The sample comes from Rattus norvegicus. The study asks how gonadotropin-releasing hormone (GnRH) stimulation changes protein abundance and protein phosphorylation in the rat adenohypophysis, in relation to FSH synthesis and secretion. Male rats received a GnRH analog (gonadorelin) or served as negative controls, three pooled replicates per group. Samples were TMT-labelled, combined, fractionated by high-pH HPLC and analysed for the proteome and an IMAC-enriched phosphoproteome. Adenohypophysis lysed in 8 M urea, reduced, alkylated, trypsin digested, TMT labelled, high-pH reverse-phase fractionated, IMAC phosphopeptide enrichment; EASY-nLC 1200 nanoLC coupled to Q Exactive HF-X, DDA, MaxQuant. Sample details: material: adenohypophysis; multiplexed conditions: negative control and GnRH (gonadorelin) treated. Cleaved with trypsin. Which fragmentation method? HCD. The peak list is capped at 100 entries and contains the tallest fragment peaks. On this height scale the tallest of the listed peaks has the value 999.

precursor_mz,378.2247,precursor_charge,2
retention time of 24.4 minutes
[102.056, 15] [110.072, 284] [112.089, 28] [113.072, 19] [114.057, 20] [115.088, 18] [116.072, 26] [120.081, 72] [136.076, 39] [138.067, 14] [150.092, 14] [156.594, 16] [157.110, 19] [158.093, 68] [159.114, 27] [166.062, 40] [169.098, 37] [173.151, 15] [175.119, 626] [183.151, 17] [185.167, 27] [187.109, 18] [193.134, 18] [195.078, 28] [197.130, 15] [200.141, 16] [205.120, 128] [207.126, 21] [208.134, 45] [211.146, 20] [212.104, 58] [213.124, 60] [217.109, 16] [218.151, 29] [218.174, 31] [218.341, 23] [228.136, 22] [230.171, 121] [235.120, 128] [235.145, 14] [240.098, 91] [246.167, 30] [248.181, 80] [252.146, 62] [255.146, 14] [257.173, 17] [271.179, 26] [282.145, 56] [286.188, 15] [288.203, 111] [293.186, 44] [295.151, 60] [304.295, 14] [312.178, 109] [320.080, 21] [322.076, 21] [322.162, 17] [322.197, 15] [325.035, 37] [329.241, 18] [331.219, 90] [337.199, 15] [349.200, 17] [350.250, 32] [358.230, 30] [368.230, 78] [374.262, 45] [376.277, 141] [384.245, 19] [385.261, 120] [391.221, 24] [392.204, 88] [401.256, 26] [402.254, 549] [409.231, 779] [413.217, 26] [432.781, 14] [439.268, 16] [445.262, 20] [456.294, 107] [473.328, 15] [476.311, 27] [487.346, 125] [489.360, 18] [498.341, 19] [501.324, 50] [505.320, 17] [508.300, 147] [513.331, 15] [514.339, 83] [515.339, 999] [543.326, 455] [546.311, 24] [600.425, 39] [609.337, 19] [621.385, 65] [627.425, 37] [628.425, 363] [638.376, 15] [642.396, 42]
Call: [Acetyl]-AVSAPLR
Estimated probability: 0.99
Modifications: acetylation on the N-terminus
Precursor mass error: +1.5 ppm
Share of listed intensity explained: 23%
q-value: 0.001
Order not shown by the fragments: none
Ions assigned: 112.089 -> immonium R-NH3 | 114.057 -> b(1) | 157.110 -> y(1)-H2O | 158.093 -> y(1)-NH3 | 175.119 -> y(1) | 213.124 -> b(2) | 271.179 -> y(2)-NH3 | 282.145 -> b(3)-H2O | 288.203 -> y(2) | 368.230 -> y(3)-NH3 | 385.261 -> y(3) | 439.268 -> y(4)-NH3 | 456.294 -> y(4) | 543.326 -> y(5) | 642.396 -> y(6)